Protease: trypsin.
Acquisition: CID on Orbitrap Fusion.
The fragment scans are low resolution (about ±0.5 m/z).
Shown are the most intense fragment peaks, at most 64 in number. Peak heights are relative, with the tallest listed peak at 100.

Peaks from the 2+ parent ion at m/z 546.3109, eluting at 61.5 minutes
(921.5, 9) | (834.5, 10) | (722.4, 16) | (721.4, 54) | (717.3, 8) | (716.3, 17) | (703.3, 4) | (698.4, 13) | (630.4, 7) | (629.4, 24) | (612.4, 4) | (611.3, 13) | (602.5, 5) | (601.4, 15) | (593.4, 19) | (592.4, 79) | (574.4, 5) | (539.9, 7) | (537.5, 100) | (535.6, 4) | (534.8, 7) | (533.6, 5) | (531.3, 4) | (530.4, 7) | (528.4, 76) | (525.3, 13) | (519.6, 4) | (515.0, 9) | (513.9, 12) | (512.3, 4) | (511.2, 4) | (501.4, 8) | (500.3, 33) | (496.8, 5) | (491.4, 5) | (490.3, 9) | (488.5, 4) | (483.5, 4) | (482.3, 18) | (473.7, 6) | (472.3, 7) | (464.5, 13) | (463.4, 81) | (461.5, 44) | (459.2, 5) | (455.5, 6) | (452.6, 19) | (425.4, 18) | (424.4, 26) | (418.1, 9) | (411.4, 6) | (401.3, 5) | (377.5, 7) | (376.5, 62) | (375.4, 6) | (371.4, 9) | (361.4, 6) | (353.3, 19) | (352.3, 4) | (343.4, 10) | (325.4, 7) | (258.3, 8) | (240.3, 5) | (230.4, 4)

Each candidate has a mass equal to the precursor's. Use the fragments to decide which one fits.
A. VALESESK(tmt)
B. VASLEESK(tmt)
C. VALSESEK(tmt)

Candidate B, VASLEESK(tmt). Ion types: b and y; matched: 9 for A, 15 for B and 10 for C.

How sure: very strong, 99%
Explained peaks:
353.3,b4-H2O
371.4,b4
376.5,y1
377.5,y1 isotope
418.1,y5++
461.5,y6++
463.4,y2
464.5,y2 isotope
472.3,a5
482.3,b5-H2O
483.5,b5-H2O isotope
496.8,y7++
500.3,b5
501.4,b5 isotope
537.5,precursor-H2O++
574.4,y3-H2O
592.4,y3
593.4,y3 isotope
611.3,b6-H2O
612.4,b6-H2O isotope
629.4,b6
630.4,b6 isotope
698.4,b7-H2O
716.3,b7
717.3,b7 isotope
721.4,y4
722.4,y4 isotope
834.5,y5
921.5,y6